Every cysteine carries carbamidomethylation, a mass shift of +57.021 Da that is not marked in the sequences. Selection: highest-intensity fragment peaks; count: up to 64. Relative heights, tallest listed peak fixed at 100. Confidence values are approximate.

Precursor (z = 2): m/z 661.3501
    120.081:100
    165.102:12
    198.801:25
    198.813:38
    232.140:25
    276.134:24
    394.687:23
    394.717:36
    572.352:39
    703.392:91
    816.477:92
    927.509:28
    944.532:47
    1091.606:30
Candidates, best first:
1) ETFQLMNLLGR - 99%
Mods: none
Calculated mass: 1320.6860 Da
Bond coverage: 6 of 10
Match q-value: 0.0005
Protein: RCG31965 (Mup5, A6KDY3)
Location: 131-141
Termini: one end was not made by the enzyme
Stretches of unproven order: E1-T2, N7-L9, G10-R11
Fragment assignments:
ion	m/z
immonium F	120.08
y_2	232.14
internal FQ	276.13
y_5	572.35
y_6	703.39
y_7	816.48
y_8-17	927.51
y_8	944.53
y_9	1091.61

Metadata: This sample is of Rattus norvegicus origin. Sample conditions: method: nanoLC-MS/MS, data-dependent acquisition, label-free. Peptides were produced with trypsin as the protease.